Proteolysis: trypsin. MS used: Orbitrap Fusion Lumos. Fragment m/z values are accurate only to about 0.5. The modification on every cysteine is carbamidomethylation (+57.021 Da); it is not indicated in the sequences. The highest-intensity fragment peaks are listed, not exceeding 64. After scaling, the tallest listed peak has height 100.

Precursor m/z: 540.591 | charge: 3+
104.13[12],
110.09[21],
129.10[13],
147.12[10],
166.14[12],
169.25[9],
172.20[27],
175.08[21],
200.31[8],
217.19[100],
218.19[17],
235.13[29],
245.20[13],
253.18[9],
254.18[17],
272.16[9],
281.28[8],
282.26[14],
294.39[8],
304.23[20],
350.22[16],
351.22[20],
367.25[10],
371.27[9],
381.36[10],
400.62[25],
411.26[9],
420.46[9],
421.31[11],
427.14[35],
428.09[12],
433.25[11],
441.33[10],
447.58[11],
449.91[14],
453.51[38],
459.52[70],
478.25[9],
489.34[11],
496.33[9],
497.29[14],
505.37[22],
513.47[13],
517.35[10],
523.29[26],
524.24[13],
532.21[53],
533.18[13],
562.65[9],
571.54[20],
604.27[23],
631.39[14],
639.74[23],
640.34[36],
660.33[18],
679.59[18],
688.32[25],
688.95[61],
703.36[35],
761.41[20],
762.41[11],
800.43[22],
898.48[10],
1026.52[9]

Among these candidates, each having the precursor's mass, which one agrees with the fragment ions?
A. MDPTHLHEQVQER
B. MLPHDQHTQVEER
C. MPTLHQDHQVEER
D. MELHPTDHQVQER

Which one? B, MLPHDQHTQVEER. The b and y ions that match come to 2 for A, 16 for B, 6 for C and 2 for D.

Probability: 99%
Annotated peaks: 110.09 imm(H), 175.08 y1, 217.19 a2, 245.20 b2, 304.23 y2, 381.36 y6 2+ or y9 3+, 427.14 y10 3+, 433.25 y3, 449.91 y7 2+, 459.52 y11 3+, 532.21 y4, 533.18 y4 M+1, 571.54 y9 2+, 639.74 y10 2+, 660.33 y5, 688.32 y11 2+, 761.41 y6, 762.41 y6 M+1, 898.48 y7, 1026.52 y8